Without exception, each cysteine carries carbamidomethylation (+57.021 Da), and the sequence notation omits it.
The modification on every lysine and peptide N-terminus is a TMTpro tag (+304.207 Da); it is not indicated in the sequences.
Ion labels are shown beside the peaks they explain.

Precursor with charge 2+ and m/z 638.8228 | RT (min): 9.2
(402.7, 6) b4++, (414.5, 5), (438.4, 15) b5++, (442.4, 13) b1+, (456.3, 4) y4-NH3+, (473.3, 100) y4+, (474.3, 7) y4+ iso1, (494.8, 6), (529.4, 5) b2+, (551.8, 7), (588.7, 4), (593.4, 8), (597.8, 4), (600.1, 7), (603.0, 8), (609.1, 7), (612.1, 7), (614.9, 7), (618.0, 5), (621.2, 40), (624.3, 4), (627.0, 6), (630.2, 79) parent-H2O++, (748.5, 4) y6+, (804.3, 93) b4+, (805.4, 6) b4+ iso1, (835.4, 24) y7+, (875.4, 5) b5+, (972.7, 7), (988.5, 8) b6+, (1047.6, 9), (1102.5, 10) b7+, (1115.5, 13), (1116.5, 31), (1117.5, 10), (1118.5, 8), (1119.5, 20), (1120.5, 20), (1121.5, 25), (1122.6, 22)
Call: HSCDALNR - near certain, 99%
Modifications: only the fixed ones | Precursor error: -0.3 ppm | Protein match: Pyridoxal-dependent decarboxylase domain-containing protein 1 (PDXDC1, Q6P996) | Residues: 423-430 | Species: Homo sapiens | Measured neutral mass: 1275.631 Da | Order not fixed by the main ion series: C3-D4

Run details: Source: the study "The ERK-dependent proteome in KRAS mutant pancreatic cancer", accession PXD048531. Biological source: Homo sapiens. Urea lysis, reduction/alkylation, LysC/trypsin digestion, TMTpro 16-plex labelling, high-pH RP fractionation (24 proteome fractions; Fe-NTA then TiO2 phosphoenrichment), nanoLC C18 120 min on Orbitrap Fusion Lumos, SPS-MS3 for proteome, HCD MS2 for phosphoproteome. Conditions of this sample: material: cultured cells; health: pancreatic ductal adenocarcinoma (KRAS mutant); extract: total peptides (global proteome); multiplexed conditions: SCH772984 1 uM vs vehicle (DMSO), 1 h and 24 h; fraction: 8. Proteins were digested with trypsin. The spectra come from Orbitrap Fusion Lumos, and fragmentation was by CID. Fragment tolerance: 0.5 m/z.